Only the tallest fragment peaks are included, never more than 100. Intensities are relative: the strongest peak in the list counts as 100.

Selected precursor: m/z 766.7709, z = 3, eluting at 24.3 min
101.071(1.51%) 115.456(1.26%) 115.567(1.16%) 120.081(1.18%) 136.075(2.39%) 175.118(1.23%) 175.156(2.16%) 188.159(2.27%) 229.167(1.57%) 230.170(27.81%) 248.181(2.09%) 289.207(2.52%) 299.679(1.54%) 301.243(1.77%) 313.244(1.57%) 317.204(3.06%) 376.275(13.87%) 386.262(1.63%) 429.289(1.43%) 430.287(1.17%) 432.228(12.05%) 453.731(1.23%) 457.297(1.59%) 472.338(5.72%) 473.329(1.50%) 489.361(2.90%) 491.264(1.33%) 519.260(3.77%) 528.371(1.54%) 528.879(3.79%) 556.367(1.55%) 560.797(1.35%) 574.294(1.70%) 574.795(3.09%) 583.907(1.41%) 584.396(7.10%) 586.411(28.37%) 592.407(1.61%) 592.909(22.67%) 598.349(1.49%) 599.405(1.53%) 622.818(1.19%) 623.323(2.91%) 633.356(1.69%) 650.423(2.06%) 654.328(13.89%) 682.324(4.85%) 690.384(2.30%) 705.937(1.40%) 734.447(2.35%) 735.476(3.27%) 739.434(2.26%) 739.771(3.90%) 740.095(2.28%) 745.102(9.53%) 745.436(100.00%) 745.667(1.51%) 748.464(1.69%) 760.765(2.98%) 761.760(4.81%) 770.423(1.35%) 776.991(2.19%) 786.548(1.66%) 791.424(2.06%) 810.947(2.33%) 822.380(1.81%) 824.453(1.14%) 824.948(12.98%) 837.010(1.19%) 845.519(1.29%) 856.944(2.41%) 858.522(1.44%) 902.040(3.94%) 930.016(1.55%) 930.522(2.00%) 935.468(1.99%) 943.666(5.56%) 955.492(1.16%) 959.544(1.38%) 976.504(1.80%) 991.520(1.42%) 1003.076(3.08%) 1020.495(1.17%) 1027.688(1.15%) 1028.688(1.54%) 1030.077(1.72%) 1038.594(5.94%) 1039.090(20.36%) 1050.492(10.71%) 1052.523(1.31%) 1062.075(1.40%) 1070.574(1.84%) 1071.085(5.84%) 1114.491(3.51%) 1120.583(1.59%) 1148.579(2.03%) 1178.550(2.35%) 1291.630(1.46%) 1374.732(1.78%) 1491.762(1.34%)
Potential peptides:
#1 [TMT6plex]-SDSYM[Oxidation]GLDQIK[TMT6plex]PLK[TMT6plex] - 99%
Mods: a TMT 6/10/11-plex tag on the N-terminus, oxidation on M5, a TMT 6/10/11-plex tag on K11 and a TMT 6/10/11-plex tag on K14
Elemental formula: C94[13C]12H175N20[15N]3O30S
Calculated monoisotopic mass: 2297.2910 Da
Matched intensity: 63%
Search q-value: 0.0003
Protein: Translocation protein SEC63 homolog (SEC63, A0A8V0YP44)
Protein's organism: Gallus gallus
Fragment matches:
ion	m/z
immonium Q	101.071
immonium Y	136.075
whole tag	230.170
a1	289.207
b1	317.204
y1	376.275
b2	432.228
y4^2	472.338
y2	489.361
a3	491.264
b3	519.260
y5^2	528.879
y6-NH3^2	584.396
y3	586.411
y6^2	592.909
QIK[TMT6plex] internal	599.405
y7^2	650.423
a4	654.328
b4	682.324
y9^2	735.476
precursor-CH4SO^3	745.436
precursor-H2O^3	760.765
b6-CH4SO	822.380
b11^2	856.944
b7-CH4SO	935.468
y4	943.666
b8-CH4SO	1050.492
b8	1114.491
b9-CH4SO	1178.550
b10-CH4SO	1291.630

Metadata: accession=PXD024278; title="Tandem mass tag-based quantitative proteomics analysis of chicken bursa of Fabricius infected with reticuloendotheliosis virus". In terms of species, the sample is from Gallus gallus. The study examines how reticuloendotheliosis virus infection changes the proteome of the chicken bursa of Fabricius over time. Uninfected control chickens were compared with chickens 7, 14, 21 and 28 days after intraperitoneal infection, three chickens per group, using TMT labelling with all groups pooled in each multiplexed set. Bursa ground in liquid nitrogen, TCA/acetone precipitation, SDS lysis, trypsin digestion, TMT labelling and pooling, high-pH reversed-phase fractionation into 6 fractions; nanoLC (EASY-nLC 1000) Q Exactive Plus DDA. Protease for the digest: trypsin. The spectra come from Q Exactive Plus, and fragmentation was by HCD.